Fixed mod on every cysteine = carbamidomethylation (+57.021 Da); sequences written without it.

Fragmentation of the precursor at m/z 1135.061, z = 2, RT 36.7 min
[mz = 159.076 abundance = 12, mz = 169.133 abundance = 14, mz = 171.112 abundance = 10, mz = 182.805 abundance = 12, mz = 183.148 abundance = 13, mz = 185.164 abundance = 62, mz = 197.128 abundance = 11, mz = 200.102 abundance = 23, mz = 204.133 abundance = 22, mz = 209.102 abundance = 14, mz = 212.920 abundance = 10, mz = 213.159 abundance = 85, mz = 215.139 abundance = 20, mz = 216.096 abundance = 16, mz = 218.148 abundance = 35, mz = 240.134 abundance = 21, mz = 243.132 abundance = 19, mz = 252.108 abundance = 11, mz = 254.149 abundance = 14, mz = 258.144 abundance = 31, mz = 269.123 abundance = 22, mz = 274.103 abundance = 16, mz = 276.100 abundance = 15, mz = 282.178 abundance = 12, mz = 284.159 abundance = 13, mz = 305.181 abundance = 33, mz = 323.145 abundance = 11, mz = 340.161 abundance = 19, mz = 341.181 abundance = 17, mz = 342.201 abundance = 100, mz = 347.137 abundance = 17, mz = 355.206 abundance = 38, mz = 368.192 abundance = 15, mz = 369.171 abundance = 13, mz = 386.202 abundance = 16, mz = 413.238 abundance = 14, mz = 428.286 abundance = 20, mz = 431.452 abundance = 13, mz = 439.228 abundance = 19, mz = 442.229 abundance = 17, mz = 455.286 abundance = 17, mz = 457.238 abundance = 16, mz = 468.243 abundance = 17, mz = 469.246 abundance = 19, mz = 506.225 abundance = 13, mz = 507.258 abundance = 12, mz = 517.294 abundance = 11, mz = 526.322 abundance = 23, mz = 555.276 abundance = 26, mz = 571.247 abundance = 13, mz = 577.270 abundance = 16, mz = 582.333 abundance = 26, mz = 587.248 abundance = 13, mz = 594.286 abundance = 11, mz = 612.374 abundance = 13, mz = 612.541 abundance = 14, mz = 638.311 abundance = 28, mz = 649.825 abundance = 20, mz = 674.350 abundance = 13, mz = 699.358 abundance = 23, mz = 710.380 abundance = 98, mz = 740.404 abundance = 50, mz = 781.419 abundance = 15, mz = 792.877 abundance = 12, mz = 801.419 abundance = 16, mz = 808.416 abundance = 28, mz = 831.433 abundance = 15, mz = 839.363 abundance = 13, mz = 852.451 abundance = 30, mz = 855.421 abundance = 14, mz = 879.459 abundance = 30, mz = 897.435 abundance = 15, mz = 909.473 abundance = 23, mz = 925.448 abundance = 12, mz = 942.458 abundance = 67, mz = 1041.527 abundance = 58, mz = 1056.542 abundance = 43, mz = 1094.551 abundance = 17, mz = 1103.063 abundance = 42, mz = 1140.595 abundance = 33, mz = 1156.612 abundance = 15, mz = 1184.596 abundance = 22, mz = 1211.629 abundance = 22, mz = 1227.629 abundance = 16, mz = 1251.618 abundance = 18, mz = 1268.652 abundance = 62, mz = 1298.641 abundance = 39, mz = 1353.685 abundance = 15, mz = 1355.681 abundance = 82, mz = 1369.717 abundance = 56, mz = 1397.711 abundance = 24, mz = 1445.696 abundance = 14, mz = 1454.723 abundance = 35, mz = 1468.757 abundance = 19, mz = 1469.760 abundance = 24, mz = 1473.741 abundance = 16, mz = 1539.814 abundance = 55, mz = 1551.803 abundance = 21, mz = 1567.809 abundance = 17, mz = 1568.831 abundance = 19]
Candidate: no confident match
Precursor neutral mass: 2268.107 Da

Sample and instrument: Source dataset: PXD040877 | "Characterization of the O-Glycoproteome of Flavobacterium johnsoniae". The sample material stems from Flavobacterium johnsoniae UW101. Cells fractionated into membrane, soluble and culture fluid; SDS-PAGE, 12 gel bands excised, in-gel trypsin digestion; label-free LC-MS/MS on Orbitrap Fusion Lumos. Conditions of this sample: strain: UW101; material: soluble fraction; extract: SDS-PAGE gel bands, trypsin digest. Digestion was done with trypsin. Measurements were performed with Orbitrap Fusion Lumos as the instrument.